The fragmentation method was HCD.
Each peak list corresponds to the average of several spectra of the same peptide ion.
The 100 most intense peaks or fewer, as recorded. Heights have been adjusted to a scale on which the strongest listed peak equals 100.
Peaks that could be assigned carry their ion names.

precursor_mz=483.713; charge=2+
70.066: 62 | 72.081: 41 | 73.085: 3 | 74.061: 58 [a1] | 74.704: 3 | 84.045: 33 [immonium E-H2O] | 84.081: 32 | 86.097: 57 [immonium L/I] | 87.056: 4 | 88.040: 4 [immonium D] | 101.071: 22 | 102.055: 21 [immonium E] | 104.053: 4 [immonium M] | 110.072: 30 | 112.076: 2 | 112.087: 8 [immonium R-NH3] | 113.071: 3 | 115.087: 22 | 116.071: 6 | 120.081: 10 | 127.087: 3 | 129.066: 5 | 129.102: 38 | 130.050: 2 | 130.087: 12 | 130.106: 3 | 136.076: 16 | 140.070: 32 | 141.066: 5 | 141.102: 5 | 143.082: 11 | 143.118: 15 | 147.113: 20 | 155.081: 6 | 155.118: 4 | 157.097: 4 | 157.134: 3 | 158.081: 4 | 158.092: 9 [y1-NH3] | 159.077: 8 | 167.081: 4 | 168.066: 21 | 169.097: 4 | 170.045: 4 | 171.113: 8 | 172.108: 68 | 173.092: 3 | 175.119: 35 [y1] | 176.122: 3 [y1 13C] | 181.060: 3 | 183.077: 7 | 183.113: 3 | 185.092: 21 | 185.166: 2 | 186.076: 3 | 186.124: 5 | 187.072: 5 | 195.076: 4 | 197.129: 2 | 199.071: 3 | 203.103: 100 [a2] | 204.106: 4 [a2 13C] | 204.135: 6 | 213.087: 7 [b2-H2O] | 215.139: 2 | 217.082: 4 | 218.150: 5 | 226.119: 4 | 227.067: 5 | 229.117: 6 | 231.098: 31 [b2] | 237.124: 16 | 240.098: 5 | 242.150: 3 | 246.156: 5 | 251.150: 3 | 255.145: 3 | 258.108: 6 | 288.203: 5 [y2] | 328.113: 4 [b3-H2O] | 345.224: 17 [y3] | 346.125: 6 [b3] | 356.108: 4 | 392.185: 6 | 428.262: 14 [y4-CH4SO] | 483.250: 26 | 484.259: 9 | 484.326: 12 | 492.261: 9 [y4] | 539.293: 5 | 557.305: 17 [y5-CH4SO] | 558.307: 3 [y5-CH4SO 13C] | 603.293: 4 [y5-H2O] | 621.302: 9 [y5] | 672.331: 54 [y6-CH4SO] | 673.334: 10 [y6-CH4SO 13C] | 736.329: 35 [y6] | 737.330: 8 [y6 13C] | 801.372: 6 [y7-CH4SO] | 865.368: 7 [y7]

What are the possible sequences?
#1 TEDEM[Oxidation]GLR: almost certain